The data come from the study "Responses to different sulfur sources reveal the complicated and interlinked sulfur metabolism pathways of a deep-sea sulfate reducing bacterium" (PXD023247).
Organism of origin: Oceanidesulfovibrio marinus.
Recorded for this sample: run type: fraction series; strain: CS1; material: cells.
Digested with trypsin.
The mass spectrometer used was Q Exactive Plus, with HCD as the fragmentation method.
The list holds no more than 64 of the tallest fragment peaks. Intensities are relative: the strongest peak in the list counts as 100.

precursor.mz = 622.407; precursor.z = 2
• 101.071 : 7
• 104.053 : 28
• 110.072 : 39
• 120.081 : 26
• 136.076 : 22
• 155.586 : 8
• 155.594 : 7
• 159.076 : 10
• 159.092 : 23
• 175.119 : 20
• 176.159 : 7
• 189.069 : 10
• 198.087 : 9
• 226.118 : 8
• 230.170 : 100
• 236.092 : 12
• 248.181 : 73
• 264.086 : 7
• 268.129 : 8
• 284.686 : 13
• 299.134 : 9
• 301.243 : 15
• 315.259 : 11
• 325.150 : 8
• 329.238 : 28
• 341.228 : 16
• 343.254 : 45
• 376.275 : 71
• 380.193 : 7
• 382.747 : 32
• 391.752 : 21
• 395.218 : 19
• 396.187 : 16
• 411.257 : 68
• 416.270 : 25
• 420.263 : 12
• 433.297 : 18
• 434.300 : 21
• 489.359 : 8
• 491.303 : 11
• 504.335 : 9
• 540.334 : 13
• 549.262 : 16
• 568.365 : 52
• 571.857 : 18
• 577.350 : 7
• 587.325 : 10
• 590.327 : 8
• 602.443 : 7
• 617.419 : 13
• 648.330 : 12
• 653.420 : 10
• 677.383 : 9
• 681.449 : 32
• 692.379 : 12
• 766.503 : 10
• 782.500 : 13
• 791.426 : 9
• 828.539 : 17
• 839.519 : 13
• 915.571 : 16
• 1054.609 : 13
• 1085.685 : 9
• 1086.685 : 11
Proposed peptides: {"[+229.1629]-VSPELLK[+229.1629]": "secure, 98%"}
Formula: C52[13C]8H104N10[15N]2O15; Bonds covered: 5 of 6; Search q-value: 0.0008; Order not fixed by the main ion series: P3-E4
Fragment assignments:
230.170  intact tag
301.243  a1
329.238  b1
376.275  y1
416.270  b2
489.359  y2
602.443  y3
828.539  y5
915.571  y6